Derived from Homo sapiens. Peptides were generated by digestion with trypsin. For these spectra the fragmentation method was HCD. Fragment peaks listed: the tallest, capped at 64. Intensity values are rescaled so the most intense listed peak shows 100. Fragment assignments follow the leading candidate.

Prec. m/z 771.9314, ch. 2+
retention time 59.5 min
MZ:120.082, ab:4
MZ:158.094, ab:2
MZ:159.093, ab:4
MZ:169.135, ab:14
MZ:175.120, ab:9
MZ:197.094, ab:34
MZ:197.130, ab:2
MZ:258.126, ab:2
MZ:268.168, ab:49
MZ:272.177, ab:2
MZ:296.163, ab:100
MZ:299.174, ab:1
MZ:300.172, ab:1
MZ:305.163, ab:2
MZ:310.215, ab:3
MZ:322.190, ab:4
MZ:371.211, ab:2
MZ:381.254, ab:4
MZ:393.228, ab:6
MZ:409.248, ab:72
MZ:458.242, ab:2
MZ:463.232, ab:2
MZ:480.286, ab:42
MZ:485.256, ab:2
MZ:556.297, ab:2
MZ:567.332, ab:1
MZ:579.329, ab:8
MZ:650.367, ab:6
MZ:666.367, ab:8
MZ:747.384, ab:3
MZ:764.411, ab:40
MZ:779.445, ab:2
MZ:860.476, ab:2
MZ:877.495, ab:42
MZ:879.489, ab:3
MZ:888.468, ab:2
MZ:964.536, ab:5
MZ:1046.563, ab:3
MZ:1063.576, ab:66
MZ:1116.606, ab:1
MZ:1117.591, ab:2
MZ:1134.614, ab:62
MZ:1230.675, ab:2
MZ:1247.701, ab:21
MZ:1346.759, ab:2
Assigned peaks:
* 175.120 = y(1) +R
* 322.190 = y(2) +F
* 393.228 = y(3) +A
* 579.329 = y(5) +VS
* 650.367 = y(6) +A
* 764.411 = y(7) +N
* 877.495 = y(8) +I
* 1063.576 = y(9) +W
* 1134.614 = y(10) +A
* 1247.701 = y(11) +L
* 1346.759 = y(12) +V
* 197.094 = b(2) +[Acetyl]-GP
* 296.163 = b(3) +V
* 409.248 = b(4) +L
* 480.286 = b(5) +A
* 666.367 = b(6) +W
* 779.445 = b(7) +I
* 964.536 = b(9) +NA
* 158.094 = y(1)-NH3
* 305.163 = y(2)-NH3
* 463.232 = y(4)-NH3
* 747.384 = y(7)-NH3
* 860.476 = y(8)-NH3
* 1116.606 = y(10)-H2O
* 1117.591 = y(10)-NH3
* 1230.675 = y(11)-NH3
* 268.168 = a(3)
* 381.254 = a(4)
* 169.135 = int(PV-CO)
* 197.130 = int(PV)
* 258.126 = int(AW)
* 272.177 = int(WI-CO)
* 299.174 = int(INA)
* 300.172 = int(WI)
* 310.215 = int(PVL)
* 371.211 = int(LAW)
* 485.256 = int(AWIN)
* 567.332 = int(PVLAW)
* 120.082 = F immonium
* 159.093 = W immonium
Hits:
1. [Acetyl]-GPVLAWINAVSAFR: confident
Modified residues: acetylation on the N-terminus
Monoisotopic mass: 1541.8354 Da
Error: +8.3 ppm
Species: Homo sapiens
Measured neutral mass: 1541.848 Da